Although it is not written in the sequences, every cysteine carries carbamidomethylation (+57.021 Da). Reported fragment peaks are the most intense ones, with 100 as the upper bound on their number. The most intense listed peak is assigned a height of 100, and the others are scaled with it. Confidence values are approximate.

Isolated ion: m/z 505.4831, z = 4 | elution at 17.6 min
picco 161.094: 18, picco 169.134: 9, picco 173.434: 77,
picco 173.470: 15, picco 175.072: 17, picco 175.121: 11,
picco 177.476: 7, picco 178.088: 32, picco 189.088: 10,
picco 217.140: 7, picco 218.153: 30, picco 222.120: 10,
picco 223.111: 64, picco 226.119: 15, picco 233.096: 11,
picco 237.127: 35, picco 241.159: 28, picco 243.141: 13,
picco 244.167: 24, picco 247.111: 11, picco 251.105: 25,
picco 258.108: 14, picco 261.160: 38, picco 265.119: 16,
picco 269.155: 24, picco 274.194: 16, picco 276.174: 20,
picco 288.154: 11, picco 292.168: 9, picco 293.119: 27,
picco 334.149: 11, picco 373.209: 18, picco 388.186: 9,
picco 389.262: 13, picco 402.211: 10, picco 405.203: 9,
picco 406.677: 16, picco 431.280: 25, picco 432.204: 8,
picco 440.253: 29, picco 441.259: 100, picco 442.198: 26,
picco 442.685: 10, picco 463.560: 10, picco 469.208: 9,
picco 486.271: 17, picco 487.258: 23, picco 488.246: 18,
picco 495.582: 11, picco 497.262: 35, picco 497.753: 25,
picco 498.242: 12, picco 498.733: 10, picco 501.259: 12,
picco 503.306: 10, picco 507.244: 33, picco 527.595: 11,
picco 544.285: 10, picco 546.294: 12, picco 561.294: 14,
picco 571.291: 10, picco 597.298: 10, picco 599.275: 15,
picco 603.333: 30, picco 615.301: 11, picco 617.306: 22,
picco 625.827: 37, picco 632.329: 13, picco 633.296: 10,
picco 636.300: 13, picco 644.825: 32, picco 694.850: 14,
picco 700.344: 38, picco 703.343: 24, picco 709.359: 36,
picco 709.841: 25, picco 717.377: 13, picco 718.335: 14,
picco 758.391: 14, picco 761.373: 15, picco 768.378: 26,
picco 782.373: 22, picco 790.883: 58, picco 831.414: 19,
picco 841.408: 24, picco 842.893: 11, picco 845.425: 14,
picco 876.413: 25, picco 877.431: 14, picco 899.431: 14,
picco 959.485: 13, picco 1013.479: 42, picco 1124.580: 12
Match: YSSTYEFKHN[Deamidated]EENKNK - fair; or YSSTYEFKHNEEN[Deamidated]KNK - speculative
The peaks do not settle the modification site.
From protein: DNA polymerase III, beta subunit (dnaN, D5RFT5)
Protein positions: 287-302
Neutral mass: 2017.903 Da
Annotated peaks, assuming the first:
223.111,a2
233.096,b2-H2O
251.105,b2
261.160,y2
389.262,y3
486.271,y4-NH3
498.242,y8-H2O++
498.733,y8-NH3++
503.306,y4
507.244,y8++
527.595,y12+++
571.291,y9++
636.300,y10-NH3++
644.825,y10++
700.344,y11-H2O++
709.359,y11++
761.373,y6
782.373,y12-NH3++
790.883,y12++
841.408,y13++
876.413,y7
1013.479,y8

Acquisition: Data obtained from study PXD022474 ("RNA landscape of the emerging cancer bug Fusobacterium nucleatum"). The sample was sourced from Fusobacterium nucleatum subsp. nucleatum ATCC 23726. For digestion, trypsin was used. These are HCD spectra acquired on Orbitrap Fusion.